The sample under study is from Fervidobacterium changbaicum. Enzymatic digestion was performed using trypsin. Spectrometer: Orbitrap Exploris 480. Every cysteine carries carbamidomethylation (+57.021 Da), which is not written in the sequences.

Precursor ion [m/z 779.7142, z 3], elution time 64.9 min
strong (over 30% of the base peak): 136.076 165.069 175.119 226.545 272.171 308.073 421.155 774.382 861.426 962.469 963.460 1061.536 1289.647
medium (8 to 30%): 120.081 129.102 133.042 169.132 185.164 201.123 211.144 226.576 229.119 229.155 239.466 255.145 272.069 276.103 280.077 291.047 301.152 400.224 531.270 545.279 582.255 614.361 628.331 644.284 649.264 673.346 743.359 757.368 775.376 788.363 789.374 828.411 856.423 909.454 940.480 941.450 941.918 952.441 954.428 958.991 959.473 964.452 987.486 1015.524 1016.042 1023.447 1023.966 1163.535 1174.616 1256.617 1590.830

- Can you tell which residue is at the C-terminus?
  Arginine, written R.

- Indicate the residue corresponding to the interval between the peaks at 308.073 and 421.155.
  The spacing of 113.082 matches leucine or isoleucine (L/I), whose residue mass is 113.084.

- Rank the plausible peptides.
  * M(ox)CLVEVDGKDIVTSCTLQPR (99%)

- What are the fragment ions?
  immonium C(cam)	133.042
y(1)	175.119
int. VT	201.123
int. VE	229.119
y(2)-NH3	255.145
y(2)	272.171
a(2)	280.077
int. DGK	301.152
b(2)	308.073
y(3)	400.224
b(3)	421.155
y(9)^2	531.270
b(10)^2	582.255
y(5)	614.361
b(5)	649.264
y(6)-NH3	757.368
y(6)	774.382
y(7)	861.426
y(16)^2	909.454
y(17)^2	958.991
y(8)	962.469
y(18)^2	1015.524
y(9)	1061.536
y(10)	1174.616
y(11)	1289.647

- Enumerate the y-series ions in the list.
  y1, y2, y3, y5, y6, y7, y8, y9, y10, y11, y16, y17 and y18.

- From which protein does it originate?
  4Fe-4S dicluster domain-containing protein (CBS1_01710, A0ABX5QQC3), residues 47 to 66.

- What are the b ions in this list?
  b2, b3, b5 and b10.